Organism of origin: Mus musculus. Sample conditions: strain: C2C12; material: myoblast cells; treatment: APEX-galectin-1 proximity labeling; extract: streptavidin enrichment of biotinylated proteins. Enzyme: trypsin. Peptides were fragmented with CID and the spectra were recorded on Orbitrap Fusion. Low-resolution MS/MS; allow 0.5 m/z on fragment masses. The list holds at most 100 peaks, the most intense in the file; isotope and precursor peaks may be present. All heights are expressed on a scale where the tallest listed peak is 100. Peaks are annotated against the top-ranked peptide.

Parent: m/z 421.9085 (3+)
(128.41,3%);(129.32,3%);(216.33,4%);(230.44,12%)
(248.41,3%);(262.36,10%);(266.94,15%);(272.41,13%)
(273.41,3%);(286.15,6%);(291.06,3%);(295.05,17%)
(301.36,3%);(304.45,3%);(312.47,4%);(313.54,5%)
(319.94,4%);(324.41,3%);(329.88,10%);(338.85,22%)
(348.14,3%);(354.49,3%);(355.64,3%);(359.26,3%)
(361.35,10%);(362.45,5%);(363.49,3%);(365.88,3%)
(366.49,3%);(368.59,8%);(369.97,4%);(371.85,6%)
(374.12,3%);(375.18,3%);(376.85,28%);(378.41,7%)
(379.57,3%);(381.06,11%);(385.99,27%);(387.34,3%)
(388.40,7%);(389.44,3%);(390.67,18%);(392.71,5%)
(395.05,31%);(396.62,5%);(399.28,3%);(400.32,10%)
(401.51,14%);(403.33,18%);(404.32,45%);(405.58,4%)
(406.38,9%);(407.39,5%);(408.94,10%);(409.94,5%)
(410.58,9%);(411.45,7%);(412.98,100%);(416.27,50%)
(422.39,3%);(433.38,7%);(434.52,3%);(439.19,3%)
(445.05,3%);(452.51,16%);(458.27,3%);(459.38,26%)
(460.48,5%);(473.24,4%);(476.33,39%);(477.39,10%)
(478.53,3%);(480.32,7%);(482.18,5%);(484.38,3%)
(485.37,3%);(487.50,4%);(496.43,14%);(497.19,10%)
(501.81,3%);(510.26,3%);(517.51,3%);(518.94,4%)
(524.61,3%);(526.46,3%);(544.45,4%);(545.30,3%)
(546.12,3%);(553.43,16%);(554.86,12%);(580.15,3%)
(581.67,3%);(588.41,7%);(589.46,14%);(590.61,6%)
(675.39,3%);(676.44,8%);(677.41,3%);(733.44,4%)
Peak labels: y2 = 262.36; y3 = 361.35; y4 = 476.33; y5 = 589.46; y6 = 676.44; y7(2+) = 403.33; b2 = 459.38; b3 = 588.41; b4 = 675.39; b5(2+) = 395.05; b6(2+) = 452.51; b5-H2O(2+) = 385.99; b2(2+) or y4-NH3(2+) = 230.44; b3(2+) or y5(2+) = 295.05; parent-H2O(3+) = 416.27; b2 M+1 = 460.48; y4 M+1 = 477.39; y5 M+1 = 590.61; y6 M+1 = 677.41
Suggested sequence: TK[TMT6plex]ESLDVSR, probability 99%
Elemental formula: C50[13C]4H95N14[15N]O19; Theoretical neutral mass: 1262.7033 Da; Precursor error: +0.3 ppm; Matched intensity: 34%; Bonds covered: 6 of 8; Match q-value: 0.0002; Protein match: Prolyl 3-hydroxylase 1 (P3h1, Q3V1T4)